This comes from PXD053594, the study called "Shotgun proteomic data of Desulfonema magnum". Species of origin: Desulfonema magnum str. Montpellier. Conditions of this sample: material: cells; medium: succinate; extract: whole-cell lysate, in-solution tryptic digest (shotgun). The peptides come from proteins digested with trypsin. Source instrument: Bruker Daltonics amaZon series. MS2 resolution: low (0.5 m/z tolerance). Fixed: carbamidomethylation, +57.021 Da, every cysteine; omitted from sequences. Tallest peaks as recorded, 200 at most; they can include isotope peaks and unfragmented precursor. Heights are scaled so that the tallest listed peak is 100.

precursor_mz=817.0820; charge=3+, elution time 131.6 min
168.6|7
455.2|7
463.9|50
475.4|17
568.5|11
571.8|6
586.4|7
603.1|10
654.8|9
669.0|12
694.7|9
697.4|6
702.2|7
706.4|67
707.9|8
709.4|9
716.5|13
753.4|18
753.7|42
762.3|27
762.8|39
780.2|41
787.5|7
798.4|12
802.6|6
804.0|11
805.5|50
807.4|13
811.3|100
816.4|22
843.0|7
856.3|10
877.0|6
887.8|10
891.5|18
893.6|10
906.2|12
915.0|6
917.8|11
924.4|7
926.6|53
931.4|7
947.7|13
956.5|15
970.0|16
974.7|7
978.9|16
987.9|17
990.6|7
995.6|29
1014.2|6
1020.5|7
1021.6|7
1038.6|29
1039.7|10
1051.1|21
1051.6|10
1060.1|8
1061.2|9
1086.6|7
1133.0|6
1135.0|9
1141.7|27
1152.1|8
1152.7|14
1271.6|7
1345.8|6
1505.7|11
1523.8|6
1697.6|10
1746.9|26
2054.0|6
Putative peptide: ELLDKYEFPGDDTPIIQGSALK
Estimated probability: 0.99
PTMs: none
Calculated mass: 2448.2424 Da
Precursor mass error: -7.4 ppm
Explained intensity: 43%
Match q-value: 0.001
Observed mass: 2448.224 Da
Order not fixed by the main ion series: E1-E7, G10-D11, D12-T13, P14-I15, I16-Q17, G18-S19, A20-L21
Annotation: y9^2 463.9, y5 475.4, b9^2 568.5, y11^2 571.8, y6-NH3 586.4, y14-H2O^2 697.4, y14^2 706.4, y7 716.5, b13-H2O^2 753.7, b13^2 762.8, y15^2 780.2, b7 891.5, b16-H2O^2 915.0, y9 926.6, b17^2 987.9, b8-H2O 1020.5, b8-NH3 1021.6, b8 1038.6, b8 isotope 1039.7, b19-H2O^2 1051.1, b19^2 1060.1, b20-H2O^2 1086.6, b21^2 1152.1, b13-H2O 1505.7, b13 1523.8